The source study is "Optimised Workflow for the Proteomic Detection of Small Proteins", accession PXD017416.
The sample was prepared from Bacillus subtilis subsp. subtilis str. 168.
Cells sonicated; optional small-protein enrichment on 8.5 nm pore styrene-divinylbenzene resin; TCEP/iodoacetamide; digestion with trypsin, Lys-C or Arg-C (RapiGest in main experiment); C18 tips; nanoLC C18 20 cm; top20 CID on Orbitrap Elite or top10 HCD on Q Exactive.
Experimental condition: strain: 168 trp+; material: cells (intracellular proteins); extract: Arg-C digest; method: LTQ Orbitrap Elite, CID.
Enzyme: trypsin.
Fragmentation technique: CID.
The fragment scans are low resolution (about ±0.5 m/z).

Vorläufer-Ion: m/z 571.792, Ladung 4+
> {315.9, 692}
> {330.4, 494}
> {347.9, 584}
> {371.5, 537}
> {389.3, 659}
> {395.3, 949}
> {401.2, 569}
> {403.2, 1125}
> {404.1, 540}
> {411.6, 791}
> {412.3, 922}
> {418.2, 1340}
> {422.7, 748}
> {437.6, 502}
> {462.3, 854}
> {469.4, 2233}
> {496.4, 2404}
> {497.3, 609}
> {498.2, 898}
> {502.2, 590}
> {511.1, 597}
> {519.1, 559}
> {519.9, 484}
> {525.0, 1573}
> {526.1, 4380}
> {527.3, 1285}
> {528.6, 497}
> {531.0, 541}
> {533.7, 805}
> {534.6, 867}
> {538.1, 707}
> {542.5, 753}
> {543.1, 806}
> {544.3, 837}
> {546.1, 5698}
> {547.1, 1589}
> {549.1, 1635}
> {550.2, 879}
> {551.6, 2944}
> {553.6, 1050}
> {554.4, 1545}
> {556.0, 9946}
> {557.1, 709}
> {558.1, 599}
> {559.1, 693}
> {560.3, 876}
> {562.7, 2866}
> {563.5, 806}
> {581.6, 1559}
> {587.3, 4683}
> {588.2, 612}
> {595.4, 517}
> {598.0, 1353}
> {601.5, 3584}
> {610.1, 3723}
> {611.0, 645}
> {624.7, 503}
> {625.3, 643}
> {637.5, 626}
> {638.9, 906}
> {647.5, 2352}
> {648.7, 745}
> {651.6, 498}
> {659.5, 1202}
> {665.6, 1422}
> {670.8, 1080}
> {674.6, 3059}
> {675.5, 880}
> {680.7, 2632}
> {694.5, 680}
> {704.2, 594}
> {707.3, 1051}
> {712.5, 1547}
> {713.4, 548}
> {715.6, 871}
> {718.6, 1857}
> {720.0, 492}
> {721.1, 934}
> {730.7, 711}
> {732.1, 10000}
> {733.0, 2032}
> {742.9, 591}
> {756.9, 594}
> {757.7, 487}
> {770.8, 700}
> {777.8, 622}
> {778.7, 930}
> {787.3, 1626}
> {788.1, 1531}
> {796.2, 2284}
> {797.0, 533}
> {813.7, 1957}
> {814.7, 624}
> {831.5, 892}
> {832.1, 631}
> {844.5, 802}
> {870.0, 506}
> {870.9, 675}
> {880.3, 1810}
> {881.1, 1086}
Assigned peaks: 418.2 y3, 469.4 b8^2+, 526.1 b4, 527.3 b4 isotope, 533.7 b9^2+, 546.1 y9^2+ or y4, 587.3 y15^3+, 598.0 b10^2+, 610.1 y10^2+, 647.5 b11^2+, 659.5 y5, 674.6 y11^2+, 721.1 b12^2+, 732.1 y12^2+, 796.2 y13^2+, 813.7 b14^2+, 831.5 y14^2+, 844.5 y7
Rank 1: M(ox)KHLPAQDEQVFNAIKNER
Estimated confidence: 0.98
Mods: oxidation on M1 | Elemental formula: C98H158N30O31S | Explained intensity: 35% | Bonds covered: 11 of 18 | Protein: Serine hydroxymethyltransferase (glyA, P39148) | Neutral mass: 2283.139 Da